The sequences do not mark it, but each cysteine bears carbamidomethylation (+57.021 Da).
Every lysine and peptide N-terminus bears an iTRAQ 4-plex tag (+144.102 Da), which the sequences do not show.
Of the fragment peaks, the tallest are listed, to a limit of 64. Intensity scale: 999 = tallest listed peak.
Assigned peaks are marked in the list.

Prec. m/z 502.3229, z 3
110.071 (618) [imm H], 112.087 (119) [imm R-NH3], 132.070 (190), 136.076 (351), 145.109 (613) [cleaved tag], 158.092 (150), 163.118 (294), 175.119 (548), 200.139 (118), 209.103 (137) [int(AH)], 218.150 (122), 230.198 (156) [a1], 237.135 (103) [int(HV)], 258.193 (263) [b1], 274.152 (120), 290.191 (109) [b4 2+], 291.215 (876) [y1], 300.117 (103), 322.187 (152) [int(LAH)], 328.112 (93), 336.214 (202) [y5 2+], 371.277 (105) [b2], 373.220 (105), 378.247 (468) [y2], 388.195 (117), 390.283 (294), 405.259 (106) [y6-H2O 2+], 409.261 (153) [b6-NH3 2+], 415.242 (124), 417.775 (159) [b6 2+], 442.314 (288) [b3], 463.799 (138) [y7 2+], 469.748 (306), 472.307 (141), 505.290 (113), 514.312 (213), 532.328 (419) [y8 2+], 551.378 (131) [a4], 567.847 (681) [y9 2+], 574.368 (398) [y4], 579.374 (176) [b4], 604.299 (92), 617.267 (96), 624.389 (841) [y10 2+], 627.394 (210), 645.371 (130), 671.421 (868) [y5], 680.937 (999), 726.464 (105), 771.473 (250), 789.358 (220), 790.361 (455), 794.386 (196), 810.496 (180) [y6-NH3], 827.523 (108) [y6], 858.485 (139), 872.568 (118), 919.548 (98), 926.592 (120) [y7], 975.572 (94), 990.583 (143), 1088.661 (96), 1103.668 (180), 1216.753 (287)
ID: LLAHVRPPVSK
Probability correct: 99%
Calculated monoisotopic mass: 1503.9493 Da
Mass error: -1.6 ppm
Intensity explained: 54%
Cleavages seen: 9 of 10
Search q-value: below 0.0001
Observed mass: 1503.947 Da

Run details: The sample material stems from Mus musculus. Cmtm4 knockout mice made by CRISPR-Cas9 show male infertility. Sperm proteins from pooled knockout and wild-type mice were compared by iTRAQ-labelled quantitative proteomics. Sample conditions: material: sperm; itraq mix: Cmtm4 knockout and wild type. Digestion: trypsin. Spectrometer: Q Exactive.